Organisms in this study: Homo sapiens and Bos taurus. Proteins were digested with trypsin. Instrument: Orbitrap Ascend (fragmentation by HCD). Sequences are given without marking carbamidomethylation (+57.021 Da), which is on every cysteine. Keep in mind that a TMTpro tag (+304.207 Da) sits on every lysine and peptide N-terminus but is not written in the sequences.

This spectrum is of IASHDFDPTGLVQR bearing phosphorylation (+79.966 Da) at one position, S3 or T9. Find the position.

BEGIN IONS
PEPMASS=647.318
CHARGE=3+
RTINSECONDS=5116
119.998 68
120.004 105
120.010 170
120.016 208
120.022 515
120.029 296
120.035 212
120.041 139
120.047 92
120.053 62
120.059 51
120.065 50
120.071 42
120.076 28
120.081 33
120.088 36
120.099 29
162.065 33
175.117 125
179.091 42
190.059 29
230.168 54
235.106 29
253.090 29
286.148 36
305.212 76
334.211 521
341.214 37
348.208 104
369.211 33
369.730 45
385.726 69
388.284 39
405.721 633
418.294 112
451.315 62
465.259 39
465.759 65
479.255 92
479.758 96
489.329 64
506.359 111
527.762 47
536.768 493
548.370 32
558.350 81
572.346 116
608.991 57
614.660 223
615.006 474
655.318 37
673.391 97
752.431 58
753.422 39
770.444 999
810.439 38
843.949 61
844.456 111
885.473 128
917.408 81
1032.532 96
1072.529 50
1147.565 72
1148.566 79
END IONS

It is S3, and not T9, that fits y(6) at 673.391, y(7) at 770.444 and y(8) at 885.473. It is on S3, making the peptide IAS(+79.97)HDFDPTGLVQR.

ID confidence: very strong, 99%
Identified fragments: 175.117 y(1) | 572.346 y(5) | 673.391 y(6) | 770.444 y(7) | 385.726 y(7) 2+ | 885.473 y(8) | 1032.532 y(9) | 1147.565 y(10) | 418.294 b(1) | 489.329 b(2) | 286.148 y(2)-NH3 | 752.431 y(7)-H2O | 753.422 y(7)-NH3 | 558.350 b(3)-H3PO4 | 348.208 b(4)-H3PO4 2+ | 810.439 b(5)-H3PO4 | 405.721 b(5)-H3PO4 2+ | 479.255 b(6)-H3PO4 2+ | 1072.529 b(7)-H3PO4 | 536.768 b(7)-H3PO4 2+ | 614.660 prec-H3PO4 3+ | 253.090 int. HD | 341.214 int. LVQ | 369.211 int. PTGL | 120.081 immonium F | 305.212 tag ion | 479.758 b(6)-H3PO4 2+ isotope | 1148.566 y(10) isotope